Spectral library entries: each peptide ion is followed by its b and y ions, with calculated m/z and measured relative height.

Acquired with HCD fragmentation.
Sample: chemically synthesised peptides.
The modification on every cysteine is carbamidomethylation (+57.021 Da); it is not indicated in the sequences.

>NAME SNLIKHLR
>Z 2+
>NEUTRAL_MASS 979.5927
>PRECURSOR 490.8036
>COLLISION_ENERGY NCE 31
M/Z, height %, Ion
175.119, 26, y1
202.082, 100, b2
277.182, 4, y4 2+
288.203, 14, y2
315.166, 62, b3
333.724, 6, y5 2+
390.266, 21, y6 2+
425.262, 57, y3
428.250, 5, b4
447.288, 11, y7 2+
553.357, 93, y4
666.441, 63, y5
693.404, 1, b6
779.525, 23, y6
806.488, 3, b7

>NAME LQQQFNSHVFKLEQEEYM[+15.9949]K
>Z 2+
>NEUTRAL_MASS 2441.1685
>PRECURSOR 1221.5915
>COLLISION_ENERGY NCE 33
M/Z, height %, Ion
242.150, 84, b2
294.148, 85, y2
370.208, 45, b3
457.212, 77, y3
498.267, 44, b4
586.254, 46, y4
645.336, 29, b5
715.297, 31, y5
843.355, 36, y6
846.410, 13, b7
864.447, 22, b14 2+
972.398, 42, y7
972.962, 23, y15 2+
983.469, 78, b8
993.489, 36, b16 2+
1036.991, 9, y16 2+
1075.021, 43, b17 2+
1082.538, 100, b9
1085.482, 33, y8
1101.020, 12, y17 2+
1213.577, 79, y9
1229.606, 54, b10
1357.701, 35, b11
1360.645, 35, y10
1459.714, 8, y11
1599.828, 26, b13

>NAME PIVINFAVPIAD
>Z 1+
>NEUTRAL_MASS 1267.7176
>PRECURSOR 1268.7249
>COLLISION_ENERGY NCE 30
M/Z, height %, Ion
211.144, 48, b2
310.213, 100, b3
415.219, 26, y4
423.297, 42, b4
514.287, 6, y5
537.340, 27, b5
684.408, 40, b6
755.445, 56, b7
854.513, 23, b8

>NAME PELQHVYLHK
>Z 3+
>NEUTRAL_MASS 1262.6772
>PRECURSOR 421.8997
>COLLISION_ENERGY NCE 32
M/Z, height %, Ion
147.113, 96, y1
227.103, 97, b2
284.172, 100, y2
303.156, 88, b5 2+
330.197, 4, y5 2+
340.187, 51, b3
352.690, 34, b6 2+
397.256, 33, y3
398.727, 43, y6 2+
434.222, 17, b7 2+
462.756, 5, y7 2+
468.245, 67, b4
519.298, 28, y8 2+
560.319, 91, y4
583.819, 32, y9 2+
605.304, 84, b5
659.388, 51, y5
704.373, 32, b6
796.446, 40, y6
867.436, 30, b7
924.505, 4, y7
980.520, 17, b8